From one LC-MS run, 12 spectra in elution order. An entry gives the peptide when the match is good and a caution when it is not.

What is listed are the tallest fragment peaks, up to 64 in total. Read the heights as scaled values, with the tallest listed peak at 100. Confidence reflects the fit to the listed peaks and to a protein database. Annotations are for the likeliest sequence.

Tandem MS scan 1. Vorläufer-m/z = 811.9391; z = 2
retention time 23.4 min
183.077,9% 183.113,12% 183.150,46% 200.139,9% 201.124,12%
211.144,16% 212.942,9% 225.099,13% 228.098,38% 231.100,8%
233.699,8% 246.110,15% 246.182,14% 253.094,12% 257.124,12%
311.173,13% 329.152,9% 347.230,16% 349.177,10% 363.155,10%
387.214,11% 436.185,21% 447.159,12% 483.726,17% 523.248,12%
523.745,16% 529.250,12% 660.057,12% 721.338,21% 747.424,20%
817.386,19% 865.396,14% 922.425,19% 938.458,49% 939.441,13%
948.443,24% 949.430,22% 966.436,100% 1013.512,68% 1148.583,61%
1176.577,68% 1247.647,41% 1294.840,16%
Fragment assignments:
y2	246.182
y3	347.230
b5	721.338
b7	865.396
b8	966.436
b8++	483.726
b10	1176.577
b8-H2O	948.443
b8-NH3	949.430
b9-H2O++	523.248
b9-NH3++	523.745
a10	1148.583
int SGT-H2O	228.098
int SGT	246.110
Match: RWYSQSGTPIVTVK as its M+1 isotope [favoured, 80%]

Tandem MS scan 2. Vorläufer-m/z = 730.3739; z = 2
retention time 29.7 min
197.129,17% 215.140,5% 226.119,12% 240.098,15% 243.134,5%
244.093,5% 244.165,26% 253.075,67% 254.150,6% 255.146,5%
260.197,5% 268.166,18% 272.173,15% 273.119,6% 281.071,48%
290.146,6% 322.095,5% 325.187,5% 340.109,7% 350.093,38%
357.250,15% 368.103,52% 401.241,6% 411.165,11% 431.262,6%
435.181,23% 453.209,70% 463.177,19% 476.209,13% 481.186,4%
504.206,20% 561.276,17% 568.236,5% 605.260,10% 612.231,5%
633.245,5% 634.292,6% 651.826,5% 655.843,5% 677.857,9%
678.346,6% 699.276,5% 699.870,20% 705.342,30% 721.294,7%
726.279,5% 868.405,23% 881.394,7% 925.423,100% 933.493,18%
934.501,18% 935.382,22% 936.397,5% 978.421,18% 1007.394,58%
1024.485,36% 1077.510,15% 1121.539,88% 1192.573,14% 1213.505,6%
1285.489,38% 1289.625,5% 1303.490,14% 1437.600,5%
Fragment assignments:
y2	272.173
y5	634.292
y6	705.342
y7	868.405
y8	925.423
y9	1024.485
y10	1121.539
y10++	561.276
y11	1192.573
y12	1289.625
b3	268.166
y2-NH3	255.146
int PVG	254.150
int APVG	325.187
Match: GLPAPVGYAC(cam)TTPR [secure, 99%]

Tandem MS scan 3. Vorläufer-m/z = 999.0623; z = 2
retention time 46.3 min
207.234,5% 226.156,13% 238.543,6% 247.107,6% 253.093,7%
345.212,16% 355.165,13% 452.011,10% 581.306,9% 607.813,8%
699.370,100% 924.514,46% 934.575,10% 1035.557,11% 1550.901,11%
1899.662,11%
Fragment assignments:
y3	345.212
y6	699.370
y8	924.514
y14	1550.901
y9-H2O	1035.557
int PK	226.156
Match: IGFQGTLLIEPKPQEPTK as its M+1 isotope [uncertain, 60%]

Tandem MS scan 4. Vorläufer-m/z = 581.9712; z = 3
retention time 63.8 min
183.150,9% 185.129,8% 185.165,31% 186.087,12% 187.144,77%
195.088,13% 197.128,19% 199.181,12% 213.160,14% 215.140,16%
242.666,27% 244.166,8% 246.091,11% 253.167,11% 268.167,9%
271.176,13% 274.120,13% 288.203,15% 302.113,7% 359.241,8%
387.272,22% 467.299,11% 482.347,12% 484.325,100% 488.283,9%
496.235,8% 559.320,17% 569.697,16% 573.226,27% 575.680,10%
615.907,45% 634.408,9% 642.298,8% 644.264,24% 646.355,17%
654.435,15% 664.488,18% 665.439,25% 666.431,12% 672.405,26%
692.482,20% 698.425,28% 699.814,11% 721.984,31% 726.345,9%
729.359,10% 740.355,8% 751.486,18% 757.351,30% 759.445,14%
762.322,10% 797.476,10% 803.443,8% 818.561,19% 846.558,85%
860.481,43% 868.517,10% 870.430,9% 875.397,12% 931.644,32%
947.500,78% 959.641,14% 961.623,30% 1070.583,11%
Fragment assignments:
y3++	187.144
y6	666.431
y7	797.476
y8	868.517
y10	1070.583
b2	186.087
b9	875.397
b8-H2O	726.345
Match: QGTDSALAMAMGHVILK as its M+1 isotope [favoured, 65%]

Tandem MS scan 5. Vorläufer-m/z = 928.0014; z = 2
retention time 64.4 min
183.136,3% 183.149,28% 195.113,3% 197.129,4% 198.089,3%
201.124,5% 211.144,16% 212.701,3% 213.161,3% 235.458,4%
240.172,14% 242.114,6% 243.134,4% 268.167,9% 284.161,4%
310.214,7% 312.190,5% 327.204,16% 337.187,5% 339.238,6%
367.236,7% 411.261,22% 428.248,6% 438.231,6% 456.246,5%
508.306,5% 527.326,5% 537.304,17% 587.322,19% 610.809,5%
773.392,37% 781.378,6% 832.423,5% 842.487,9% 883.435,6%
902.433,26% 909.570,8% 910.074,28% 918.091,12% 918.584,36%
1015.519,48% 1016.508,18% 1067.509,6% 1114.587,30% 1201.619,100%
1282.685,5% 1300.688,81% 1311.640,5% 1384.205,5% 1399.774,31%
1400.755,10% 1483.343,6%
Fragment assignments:
y5	587.322
y7	773.392
y8	902.433
y9	1015.519
y10	1114.587
y11	1201.619
y12	1300.688
b5	456.246
y12-H2O	1282.685
b5-H2O	438.231
b6-H2O	537.304
a5	428.248
int PI-CO	183.149
int PI	211.144
int IV	213.161
int SGP	242.114
int LE	243.134
int GPI	268.167
int PIV	310.214
int GPIV	367.236
Match: TSGPIVVSVLEGENAVQR [probable, 90%]

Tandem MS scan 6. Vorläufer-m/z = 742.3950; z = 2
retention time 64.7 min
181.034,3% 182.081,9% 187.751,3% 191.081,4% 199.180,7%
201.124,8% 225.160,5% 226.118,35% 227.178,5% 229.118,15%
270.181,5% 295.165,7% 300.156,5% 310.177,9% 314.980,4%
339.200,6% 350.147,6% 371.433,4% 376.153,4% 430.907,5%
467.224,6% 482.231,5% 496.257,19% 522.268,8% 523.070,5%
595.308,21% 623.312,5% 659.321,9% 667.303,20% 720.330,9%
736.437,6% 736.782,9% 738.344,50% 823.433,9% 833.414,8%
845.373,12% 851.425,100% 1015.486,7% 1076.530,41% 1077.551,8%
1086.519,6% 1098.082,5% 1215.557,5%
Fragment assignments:
y1	182.081
y2	295.165
b5	522.268
b6	623.312
b7	738.344
b8	851.425
b10	1076.530
b11++	595.308
b7-H2O	720.330
b8-H2O	833.414
a8	823.433
int DL-CO	201.124
int PQ	226.118
int DL	229.118
int LPQ	339.200
int HTDL	467.224
Match: AIAEHTDLPQILY [secure, 99%]

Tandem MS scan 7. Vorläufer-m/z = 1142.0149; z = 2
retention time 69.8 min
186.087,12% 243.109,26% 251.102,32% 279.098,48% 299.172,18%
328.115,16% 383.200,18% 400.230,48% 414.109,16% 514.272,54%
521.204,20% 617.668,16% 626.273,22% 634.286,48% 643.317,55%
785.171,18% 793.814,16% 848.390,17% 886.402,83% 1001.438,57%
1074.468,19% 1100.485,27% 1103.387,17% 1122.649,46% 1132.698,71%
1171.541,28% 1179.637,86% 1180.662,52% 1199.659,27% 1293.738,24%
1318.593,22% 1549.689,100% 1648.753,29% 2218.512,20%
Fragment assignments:
y3	400.230
y4	514.272
y5	643.317
y7	886.402
y8	1001.438
y9	1100.485
y10	1171.541
y11	1318.593
y13	1549.689
y14	1648.753
b2	279.098
b5	521.204
b6	634.286
y3-NH3	383.200
a2	251.102
int GQ	186.087
int GGQ	243.109
int GQL	299.172
Match: DYGGQLVAC(cam)FAVDQDENPQR as its M+1 isotope [secure, 99%]

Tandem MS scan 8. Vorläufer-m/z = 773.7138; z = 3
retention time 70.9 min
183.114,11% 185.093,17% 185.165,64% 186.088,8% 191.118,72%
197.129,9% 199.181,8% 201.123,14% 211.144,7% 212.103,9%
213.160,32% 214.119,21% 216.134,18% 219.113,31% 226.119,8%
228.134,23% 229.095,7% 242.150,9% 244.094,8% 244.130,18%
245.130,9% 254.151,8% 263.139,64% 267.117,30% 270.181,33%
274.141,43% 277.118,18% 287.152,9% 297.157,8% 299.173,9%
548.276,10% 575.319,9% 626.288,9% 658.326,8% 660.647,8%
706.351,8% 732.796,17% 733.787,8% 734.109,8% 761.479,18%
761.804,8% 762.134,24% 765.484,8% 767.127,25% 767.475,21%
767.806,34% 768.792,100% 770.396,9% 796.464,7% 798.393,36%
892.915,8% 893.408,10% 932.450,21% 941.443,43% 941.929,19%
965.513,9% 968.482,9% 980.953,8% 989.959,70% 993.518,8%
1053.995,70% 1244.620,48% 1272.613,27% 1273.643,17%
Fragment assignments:
y5	575.319
y9	965.513
y16++	892.915
y17++	941.443
y18++	989.959
y20++	1053.995
b2	213.160
b3	270.181
y17-H2O++	932.450
y18-H2O++	980.953
a2	185.165
int GAP	226.119
int VGA	228.134
int EGG	244.094
Match: LVGAPPGYVGYEEGGYLTEAVR + a sodium ion in place of a proton (+21.982 Da) (site open) [uncertain, 40%]

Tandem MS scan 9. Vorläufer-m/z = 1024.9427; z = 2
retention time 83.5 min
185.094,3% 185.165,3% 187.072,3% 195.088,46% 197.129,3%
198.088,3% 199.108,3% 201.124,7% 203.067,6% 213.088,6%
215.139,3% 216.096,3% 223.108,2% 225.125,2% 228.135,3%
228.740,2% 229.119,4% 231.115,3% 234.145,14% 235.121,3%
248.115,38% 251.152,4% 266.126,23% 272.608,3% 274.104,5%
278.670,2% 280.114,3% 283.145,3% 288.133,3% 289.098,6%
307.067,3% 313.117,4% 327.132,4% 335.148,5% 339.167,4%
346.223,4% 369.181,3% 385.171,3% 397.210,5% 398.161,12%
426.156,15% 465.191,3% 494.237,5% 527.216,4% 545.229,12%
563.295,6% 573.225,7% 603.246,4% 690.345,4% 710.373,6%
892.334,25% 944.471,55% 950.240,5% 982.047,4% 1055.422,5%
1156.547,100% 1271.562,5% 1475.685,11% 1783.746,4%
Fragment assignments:
y5	563.295
y6	710.373
y8	944.471
y10	1156.547
y11	1271.562
y13	1475.685
b2	195.088
b3	266.126
b4	426.156
b5	573.225
b8	892.334
b3-H2O	248.115
a4	398.161
a5	545.229
int DP-CO	185.094
int DA	187.072
int DP	213.088
int MV	231.115
int GAC(cam)	289.098
Match: HGAC(cam)FGFDPDAYFGTMVR as its M+1 isotope [secure, 99%]

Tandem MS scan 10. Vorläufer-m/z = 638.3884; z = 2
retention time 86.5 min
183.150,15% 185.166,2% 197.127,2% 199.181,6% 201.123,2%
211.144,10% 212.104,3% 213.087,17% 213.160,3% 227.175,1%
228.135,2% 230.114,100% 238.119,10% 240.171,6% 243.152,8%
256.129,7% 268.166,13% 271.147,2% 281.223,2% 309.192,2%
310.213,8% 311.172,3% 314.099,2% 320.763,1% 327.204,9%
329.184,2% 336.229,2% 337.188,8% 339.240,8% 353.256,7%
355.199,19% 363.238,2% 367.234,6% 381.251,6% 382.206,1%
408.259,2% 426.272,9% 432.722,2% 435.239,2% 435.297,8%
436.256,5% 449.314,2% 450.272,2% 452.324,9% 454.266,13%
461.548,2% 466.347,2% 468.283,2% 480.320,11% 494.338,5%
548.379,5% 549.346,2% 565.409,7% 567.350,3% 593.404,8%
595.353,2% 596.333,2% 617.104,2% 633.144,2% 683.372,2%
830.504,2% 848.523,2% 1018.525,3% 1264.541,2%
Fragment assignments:
y2	230.114
y3	329.184
y7	683.372
b2	227.175
b4	381.251
b5	494.338
b6	593.404
b9	848.523
y2-H2O	212.104
y2-NH3	213.087
y3-H2O	311.172
b4-H2O	363.238
b9-H2O	830.504
a2	199.181
a4	353.256
a6	565.409
int PGT-H2O	238.119
int PGT	256.129
int LGP	268.166
int PIV	310.213
int VPGT	355.199
int GPIV	367.234
int PGTVV	454.266
Match: LLGPIVPGTVVPN [secure, 99%]

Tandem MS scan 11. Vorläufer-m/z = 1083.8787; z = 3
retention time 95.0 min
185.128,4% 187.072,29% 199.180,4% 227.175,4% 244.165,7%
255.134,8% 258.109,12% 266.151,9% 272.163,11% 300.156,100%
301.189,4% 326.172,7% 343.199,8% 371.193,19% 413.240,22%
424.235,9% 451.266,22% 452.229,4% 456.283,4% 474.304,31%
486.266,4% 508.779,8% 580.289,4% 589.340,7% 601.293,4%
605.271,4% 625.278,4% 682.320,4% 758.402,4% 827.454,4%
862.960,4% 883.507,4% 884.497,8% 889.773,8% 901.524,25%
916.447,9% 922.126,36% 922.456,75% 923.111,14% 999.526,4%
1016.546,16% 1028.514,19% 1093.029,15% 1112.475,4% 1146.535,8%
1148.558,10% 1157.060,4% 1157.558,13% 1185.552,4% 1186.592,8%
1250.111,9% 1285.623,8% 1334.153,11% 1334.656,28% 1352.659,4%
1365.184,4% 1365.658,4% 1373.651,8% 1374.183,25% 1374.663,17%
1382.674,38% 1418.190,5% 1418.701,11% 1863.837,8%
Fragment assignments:
y4	474.304
y5	589.340
y8	901.524
y8++	451.266
y9	1016.546
y9++	508.779
y14++	758.402
y20++	1028.514
y21++	1093.029
y22++	1157.060
y23++	1250.111
y24++	1285.623
y25++	1334.153
y26++	1382.674
y27++	1418.190
b2	187.072
b3	300.156
b4	413.240
y8-H2O	883.507
y8-NH3	884.497
y9-NH3	999.526
y22-NH3++	1148.558
y26-H2O++	1373.651
y26-NH3++	1374.183
a3	272.163
int AL	185.128
int LL-CO	199.180
int LL	227.175
int QE	258.109
int APP	266.151
int PPAW	452.229
int PPAWQ	580.289
y22++ isotope	1157.558
y25++ isotope	1334.656
y27++ isotope	1418.701
Match: DALLAPPAWQEGGSMAHLLGTDDVGRDVLSR as its M+2 isotope [secure, 99%]

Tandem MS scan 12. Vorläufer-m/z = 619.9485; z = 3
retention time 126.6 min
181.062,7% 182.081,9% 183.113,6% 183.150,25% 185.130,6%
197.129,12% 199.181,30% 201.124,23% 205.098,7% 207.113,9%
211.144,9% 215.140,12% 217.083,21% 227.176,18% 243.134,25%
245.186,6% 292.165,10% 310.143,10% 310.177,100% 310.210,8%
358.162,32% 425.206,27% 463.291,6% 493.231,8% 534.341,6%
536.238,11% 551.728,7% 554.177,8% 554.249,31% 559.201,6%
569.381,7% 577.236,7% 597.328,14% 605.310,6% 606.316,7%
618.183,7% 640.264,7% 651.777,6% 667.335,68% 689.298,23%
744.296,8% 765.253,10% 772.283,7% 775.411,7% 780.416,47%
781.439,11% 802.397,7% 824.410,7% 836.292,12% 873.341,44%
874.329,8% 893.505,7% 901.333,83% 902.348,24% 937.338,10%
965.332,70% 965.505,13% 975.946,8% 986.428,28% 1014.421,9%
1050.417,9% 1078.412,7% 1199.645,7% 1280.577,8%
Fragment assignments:
y2	310.177
y3	425.206
y4	554.249
y5	667.335
y6	780.416
y7	893.505
b2	205.098
b5	618.183
b6	765.253
b7	836.292
b8	965.332
b9	1078.412
y2-H2O	292.165
y4-H2O	536.238
b8-CH4SO	901.333
b9-CH4SO	1014.421
a8	937.338
int LED	358.162
Match: GFEM(ox)DFAELLLEDYK plus a sodium ion in place of a proton (+21.982 Da), site not determined [probable, 90%]

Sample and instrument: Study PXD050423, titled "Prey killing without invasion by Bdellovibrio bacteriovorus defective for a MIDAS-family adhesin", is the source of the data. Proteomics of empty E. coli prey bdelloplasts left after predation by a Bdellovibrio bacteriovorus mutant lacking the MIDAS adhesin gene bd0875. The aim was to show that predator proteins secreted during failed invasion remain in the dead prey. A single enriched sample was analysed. Sample conditions: organism: Escherichia coli prey with Bdellovibrio bacteriovorus predator; strain: B. bacteriovorus HD100 Δbd0875 on E. coli S17-1; material: empty bdelloplasts enriched by Percoll gradient; genotype: predator deletion of bd0875 (MIDAS adhesin). Proteins were digested with trypsin. Instrument: Q Exactive (fragmentation by HCD).